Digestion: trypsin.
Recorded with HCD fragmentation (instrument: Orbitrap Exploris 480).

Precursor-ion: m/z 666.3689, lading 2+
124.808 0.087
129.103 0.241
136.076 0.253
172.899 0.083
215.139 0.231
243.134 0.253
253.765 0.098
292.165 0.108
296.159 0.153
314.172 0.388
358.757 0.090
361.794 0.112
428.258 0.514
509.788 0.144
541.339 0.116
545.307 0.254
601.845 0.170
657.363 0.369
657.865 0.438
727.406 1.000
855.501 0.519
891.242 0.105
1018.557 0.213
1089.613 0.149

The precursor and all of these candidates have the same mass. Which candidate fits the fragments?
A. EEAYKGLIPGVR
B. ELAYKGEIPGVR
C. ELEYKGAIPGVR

Option B, ELAYKGEIPGVR. The b and y ion matches total 3 for A, 11 for B and 6 for C.

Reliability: 99%
Fragment matches: y4 428.258 | y5 541.339 | y7 727.406 | y8 855.501 | y9 1018.557 | y9(2+) 509.788 | y10 1089.613 | y10(2+) 545.307 | y11(2+) 601.845 | b2 243.134 | b3 314.172 | b3-H2O 296.159 | a2 215.139 | prec-H2O(2+) 657.363 | prec-NH3(2+) 657.865 | internal YK 292.165 | imm. Y 136.076